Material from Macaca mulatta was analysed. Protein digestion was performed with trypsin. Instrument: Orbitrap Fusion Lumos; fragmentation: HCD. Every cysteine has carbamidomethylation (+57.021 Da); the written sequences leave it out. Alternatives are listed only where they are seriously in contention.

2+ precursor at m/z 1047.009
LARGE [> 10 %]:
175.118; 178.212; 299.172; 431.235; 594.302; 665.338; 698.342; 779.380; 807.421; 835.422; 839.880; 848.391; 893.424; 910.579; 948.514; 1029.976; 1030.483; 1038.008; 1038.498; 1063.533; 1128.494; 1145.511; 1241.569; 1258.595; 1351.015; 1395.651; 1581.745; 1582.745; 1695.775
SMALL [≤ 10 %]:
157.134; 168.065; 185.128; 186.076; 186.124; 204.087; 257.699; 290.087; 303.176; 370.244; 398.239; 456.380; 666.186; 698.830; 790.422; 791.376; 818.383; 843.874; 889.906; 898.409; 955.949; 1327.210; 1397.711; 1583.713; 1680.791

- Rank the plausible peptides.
  ALNVNWHIDHNNAYQQR (0.99)

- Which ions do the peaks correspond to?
  1030.48 → y8+
1145.51 → y9+
1258.60 → y10+
1395.65 → y11+
1038.50 → precursor-NH3++
299.17 → b3+
835.42 → b7+
893.42 → y7+
1063.53 → b9+
175.12 → y1+
1582.75 → y12+ M+1
1695.78 → y13+
1038.01 → precursor-H2O++
1581.75 → y12+
848.39 → y13++
948.51 → b8+
431.24 → y3+
1241.57 → y10-NH3+
594.30 → y4+
665.34 → y5+
839.88 → y13-NH3++
779.38 → y6+
185.13 → b2+
398.24 → b4+
791.38 → y12++
370.24 → a4+
303.18 → y2+
157.13 → a2+

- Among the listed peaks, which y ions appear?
  y1, y2, y3, y4, y5, y6, y7, y8, y9, y10, y11, y12 and y13.